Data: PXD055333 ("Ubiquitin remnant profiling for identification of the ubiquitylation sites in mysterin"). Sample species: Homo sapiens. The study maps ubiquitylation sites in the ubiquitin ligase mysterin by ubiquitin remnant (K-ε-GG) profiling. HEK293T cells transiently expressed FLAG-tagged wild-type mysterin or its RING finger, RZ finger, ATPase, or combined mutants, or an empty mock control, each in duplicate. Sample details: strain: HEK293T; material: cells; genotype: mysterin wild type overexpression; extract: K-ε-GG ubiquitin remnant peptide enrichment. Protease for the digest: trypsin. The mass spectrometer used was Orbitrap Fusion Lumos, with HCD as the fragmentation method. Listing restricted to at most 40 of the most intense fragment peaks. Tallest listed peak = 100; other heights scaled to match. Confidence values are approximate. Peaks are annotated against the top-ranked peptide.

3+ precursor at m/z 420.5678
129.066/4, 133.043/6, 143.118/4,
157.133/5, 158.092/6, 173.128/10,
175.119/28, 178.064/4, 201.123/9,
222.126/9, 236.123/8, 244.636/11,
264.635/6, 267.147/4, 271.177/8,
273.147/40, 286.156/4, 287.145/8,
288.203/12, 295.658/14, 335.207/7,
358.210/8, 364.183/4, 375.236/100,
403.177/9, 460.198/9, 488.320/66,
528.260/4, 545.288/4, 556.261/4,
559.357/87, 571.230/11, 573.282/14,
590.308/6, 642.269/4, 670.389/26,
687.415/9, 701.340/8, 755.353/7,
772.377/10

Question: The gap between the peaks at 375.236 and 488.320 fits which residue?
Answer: Observed 113.084, residue mass 113.084, matched to leucine or isoleucine (L/I).

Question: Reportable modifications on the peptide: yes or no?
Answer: Yes, the following: carbamidomethylation on C1 and a diglycine remnant of ubiquitin on K2.

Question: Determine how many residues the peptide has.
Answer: It contains 10 residues.

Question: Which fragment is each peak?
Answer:
  175.12 y1
  288.20 y2
  375.24 y3
  488.32 y4
  559.36 y5
  687.42 y6
  403.18 b2
  460.20 b3
  573.28 b4
  287.15 b4++
  701.34 b5
  772.38 b6
  158.09 y1-NH3
  271.18 y2-NH3
  358.21 y3-NH3
  670.39 y6-NH3
  335.21 y6-H2O++
  556.26 b4-NH3
  755.35 b6-NH3
  133.04 a1
  545.29 a4
  173.13 int LS-CO
  201.12 int LS

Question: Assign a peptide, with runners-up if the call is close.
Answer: C[Carbamidomethyl]K[GG]GLQALSLR [99%]